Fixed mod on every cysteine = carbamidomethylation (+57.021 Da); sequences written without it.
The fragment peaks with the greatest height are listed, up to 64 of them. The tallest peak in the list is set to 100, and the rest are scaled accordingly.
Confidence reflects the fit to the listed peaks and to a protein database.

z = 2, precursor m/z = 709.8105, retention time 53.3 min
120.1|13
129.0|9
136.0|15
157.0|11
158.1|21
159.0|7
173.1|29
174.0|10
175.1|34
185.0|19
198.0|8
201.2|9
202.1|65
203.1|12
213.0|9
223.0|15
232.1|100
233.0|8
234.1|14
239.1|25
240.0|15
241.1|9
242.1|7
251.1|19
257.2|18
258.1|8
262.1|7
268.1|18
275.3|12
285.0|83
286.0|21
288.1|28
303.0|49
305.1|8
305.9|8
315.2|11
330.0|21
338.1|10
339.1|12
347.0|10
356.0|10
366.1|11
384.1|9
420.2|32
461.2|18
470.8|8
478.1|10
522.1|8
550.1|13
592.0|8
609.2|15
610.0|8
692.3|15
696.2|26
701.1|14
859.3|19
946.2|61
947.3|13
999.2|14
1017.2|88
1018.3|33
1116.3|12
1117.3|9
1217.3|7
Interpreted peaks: 175.1: y1 +R, 232.1: y2 +G, 347.0: y3 +D, 478.1: y4 +M, 609.2: y5 +M, 696.2: y6 +S, 859.3: y7 +Y, 946.2: y8 +S, 1017.2: y9 +A, 1116.3: y10 +V, 1217.3: y11 +T, 202.1: b2 +SN, 303.0: b3 +T, 157.0: y1-H2O, 158.1: y1-NH3, 330.0: y3-NH3, 185.0: b2-NH3, 285.0: b3-H2O, 384.1: b4-H2O, 136.0: Y immonium, 947.3: y8 isotope, 1018.3: y9 isotope, 1117.3: y10 isotope
Peptide: SNTVASYSMMDGR, probability 0.99
PTMs: none
Monoisotopic mass: 1417.5966 Da
Precursor error: +6.9 ppm
Explained intensity: 58%
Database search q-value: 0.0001
Protein match: Uncharacterized protein ORF78 (ORF78, F1D1A0)
Position in protein: 27-39
Precursor neutral mass: 1417.606 Da
Order not shown by the fragments: S1-N2

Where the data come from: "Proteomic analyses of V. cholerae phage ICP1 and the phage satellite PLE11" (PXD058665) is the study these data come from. The study's record names Vibrio cholerae O1 biovar El Tor str. N16961 and Vibrio phage ICP1_2006_E. Conditions of this sample: strain: ICP1_2006_Dha_E deltaCRISPR deltacas2-3; material: purified ICP1 virions; genotype: PLE-negative host; treatment: infection with ICP1_2006_Dha_E deltaCRISPR deltacas2-3 at MOI 2.5. Proteolysis: trypsin. Acquired on Orbitrap Fusion Lumos with HCD. Fragment masses are of low resolution, good to about 0.5 m/z.